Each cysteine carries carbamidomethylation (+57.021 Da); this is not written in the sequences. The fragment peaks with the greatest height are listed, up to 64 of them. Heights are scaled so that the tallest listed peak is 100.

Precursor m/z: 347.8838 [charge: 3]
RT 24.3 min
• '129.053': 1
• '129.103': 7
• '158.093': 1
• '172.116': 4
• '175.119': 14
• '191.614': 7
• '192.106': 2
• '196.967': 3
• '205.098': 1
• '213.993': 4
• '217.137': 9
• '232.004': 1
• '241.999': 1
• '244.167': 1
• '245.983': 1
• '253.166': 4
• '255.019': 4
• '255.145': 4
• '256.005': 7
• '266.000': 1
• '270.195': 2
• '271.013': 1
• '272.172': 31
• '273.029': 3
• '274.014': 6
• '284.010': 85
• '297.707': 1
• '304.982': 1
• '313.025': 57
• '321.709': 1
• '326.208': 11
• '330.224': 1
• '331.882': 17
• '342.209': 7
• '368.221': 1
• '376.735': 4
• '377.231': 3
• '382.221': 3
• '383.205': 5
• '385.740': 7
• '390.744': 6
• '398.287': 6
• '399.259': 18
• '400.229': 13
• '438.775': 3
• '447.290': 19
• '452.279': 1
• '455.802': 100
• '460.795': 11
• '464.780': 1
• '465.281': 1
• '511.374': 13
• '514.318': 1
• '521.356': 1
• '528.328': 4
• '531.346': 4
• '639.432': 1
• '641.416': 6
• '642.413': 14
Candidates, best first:
- MLRLKQPR (99%)
Chemical formula: C45H84N16O10S
Precursor mass error: +1.8 ppm
Intensity explained: 52%
Bond coverage: 7 of 7
Source protein: Probable imidazolonepropionase (AMDHD1, Q96NU7)
Measured neutral mass: 1040.630 Da
Matched peaks: y1 175.119, y2 272.172, y3 400.229, y4 528.328, y5 641.416, y6(2+) 399.259, y7(2+) 455.802, b4 514.318, b5 642.413, b5(2+) 321.709, b6(2+) 385.740, y1-NH3 158.093, y2-NH3 255.145, y3-H2O 382.221, y3-NH3 383.205, y3-NH3(2+) 192.106, y6-NH3(2+) 390.744, y7-NH3(2+) 447.290, b6-H2O(2+) 376.735, a2 217.137, p-NH3(3+) 342.209, internal LR 270.195, internal RLK 398.287, internal LRLK 511.374

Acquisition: Sample: Homo sapiens. Fragmented by HCD.